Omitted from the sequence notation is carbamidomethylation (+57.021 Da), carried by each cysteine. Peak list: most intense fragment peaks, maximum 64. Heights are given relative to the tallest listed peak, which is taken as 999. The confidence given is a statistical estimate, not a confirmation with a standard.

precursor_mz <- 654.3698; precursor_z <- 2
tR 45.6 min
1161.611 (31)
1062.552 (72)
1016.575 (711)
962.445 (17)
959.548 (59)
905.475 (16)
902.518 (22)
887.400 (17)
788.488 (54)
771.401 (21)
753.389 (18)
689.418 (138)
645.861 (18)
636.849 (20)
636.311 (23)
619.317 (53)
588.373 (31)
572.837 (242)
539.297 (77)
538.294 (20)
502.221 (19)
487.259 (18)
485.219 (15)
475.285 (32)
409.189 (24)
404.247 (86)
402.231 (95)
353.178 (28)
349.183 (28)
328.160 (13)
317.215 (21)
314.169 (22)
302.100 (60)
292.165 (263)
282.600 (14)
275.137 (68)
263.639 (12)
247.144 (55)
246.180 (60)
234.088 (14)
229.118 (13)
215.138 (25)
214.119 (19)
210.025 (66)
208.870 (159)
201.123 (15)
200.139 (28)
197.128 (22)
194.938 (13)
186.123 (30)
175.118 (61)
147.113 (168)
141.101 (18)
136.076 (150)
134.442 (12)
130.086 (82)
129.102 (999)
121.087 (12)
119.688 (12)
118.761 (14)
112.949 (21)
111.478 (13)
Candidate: YKGGNVTLASAVK
Est. probability: 0.99
Not ruled out: none
PTMs: none
Calculated mass: 1306.7245 Da
Error: +0.4 ppm
Share of listed intensity explained: 77%
Protein: BMP family ABC transporter substrate-binding protein (BSQ49_11380, A0A3Q8CY96)
Location: 263-275
Measured neutral mass: 1306.725 Da
Stretches of unproven order: none
Assigned peaks:
1161.611 (31) b12+
1062.552 (72) b11+
1016.575 (711) y11+
962.445 (17) ?
959.548 (59) y10+
905.475 (16) ?
902.518 (22) y9+
887.400 (17) ?
788.488 (54) y8+
771.401 (21) ?
753.389 (18) ?
689.418 (138) y7+
645.861 (18) p-NH3++
636.849 (20) ?
636.311 (23) ?
619.317 (53) b6+
588.373 (31) y6+
572.837 (242) y12++
539.297 (77) ?
538.294 (20) ?
502.221 (19) ?
487.259 (18) b10-H2O++
485.219 (15) ?
475.285 (32) y5+
409.189 (24) ?
404.247 (86) y4+
402.231 (95) ?
353.178 (28) ?
349.183 (28) b3+
328.160 (13) internal GGNV
317.215 (21) y3+
314.169 (22) ?
302.100 (60) ?
292.165 (263) b2+
282.600 (14) ?
275.137 (68) b2-NH3+
263.639 (12) ?
247.144 (55) ?
246.180 (60) y2+
234.088 (14) ?
229.118 (13) ?
215.138 (25) internal TL
214.119 (19) internal NV
210.025 (66) ?
208.870 (159) ?
201.123 (15) internal VT
200.139 (28) ?
197.128 (22) internal TL-H2O
194.938 (13) ?
186.123 (30) internal KG
175.118 (61) ?
147.113 (168) y1+
141.101 (18) ?
136.076 (150) immonium Y
134.442 (12) ?
130.086 (82) y1-NH3+
129.102 (999) y1-H2O+
121.087 (12) ?
119.688 (12) ?
118.761 (14) ?
112.949 (21) ?
111.478 (13) ?

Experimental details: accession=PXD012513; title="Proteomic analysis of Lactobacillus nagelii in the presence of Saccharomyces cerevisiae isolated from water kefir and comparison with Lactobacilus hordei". Experimental condition: organism: Liquorilactobacillus hordei; strain: TMW 1.1822; material: whole culture cells; treatment: none (single culture); time: 10 hour; medium: water kefir medium. Protease for the digest: trypsin. The instrument was Q Exactive HF, and the fragmentation method was HCD.